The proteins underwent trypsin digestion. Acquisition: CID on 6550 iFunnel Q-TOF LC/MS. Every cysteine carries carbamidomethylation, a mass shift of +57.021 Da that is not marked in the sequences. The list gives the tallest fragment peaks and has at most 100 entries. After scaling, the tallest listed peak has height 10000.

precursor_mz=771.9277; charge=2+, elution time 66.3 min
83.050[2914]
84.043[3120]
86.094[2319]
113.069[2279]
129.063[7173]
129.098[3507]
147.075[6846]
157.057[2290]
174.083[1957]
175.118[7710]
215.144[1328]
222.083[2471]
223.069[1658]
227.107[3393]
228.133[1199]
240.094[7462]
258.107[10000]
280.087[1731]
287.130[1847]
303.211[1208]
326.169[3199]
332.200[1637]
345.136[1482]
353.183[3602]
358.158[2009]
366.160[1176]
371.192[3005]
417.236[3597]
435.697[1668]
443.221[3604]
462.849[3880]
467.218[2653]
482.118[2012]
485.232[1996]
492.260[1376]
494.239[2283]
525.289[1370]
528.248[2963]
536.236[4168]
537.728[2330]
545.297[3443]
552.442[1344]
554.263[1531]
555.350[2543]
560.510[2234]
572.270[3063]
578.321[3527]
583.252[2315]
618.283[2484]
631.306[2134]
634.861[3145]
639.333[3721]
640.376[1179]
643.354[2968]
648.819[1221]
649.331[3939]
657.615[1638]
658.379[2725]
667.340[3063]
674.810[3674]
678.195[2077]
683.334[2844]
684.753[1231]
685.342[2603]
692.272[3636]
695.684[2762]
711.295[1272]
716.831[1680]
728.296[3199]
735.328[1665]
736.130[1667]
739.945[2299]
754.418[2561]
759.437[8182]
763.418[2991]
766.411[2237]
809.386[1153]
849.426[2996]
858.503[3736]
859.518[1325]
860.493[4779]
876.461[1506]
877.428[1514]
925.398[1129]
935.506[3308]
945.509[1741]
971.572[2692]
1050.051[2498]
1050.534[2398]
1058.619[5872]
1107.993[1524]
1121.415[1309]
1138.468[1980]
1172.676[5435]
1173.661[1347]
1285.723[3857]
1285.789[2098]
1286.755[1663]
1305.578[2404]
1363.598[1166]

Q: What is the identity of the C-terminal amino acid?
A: R, that is, arginine.

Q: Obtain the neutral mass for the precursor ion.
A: It comes to 1541.841 Da, via (m/z − 1.00728) × 2.

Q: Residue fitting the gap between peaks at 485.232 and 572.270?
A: It works out to 87.038, which fits serine (S) (residue mass 87.032).

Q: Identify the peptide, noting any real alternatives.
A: EQINSIVTLQLER
How sure: 99%

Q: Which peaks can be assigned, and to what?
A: 175.118 -> y1 | 417.236 -> y3 | 545.297 -> y4 | 658.379 -> y5 | 759.437 -> y6 | 858.503 -> y7 | 971.572 -> y8 | 1058.619 -> y9 | 1172.676 -> y10 | 1285.723 -> y11 | 258.107 -> b2 | 371.192 -> b3 | 485.232 -> b4 | 572.270 -> b5 | 685.342 -> b6 | 287.130 -> y2-NH3 | 640.376 -> y5-H2O | 578.321 -> y10-NH3++ | 634.861 -> y11-NH3++ | 240.094 -> b2-H2O | 353.183 -> b3-H2O | 467.218 -> b4-H2O | 554.263 -> b5-H2O | 667.340 -> b6-H2O | 766.411 -> b7-H2O | 763.418 -> precursor-NH3++ | 443.221 -> internal-QINS | 84.043 -> Imm-E-H2O | 86.094 -> Imm-L/I

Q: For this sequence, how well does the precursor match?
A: Compared with the calculated m/z (771.9279), the error amounts to -0.3 ppm.

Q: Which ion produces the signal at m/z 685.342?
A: At m/z 685.342 the ion is b6, which denotes the first 6 residues (EQINSI), charge 1+.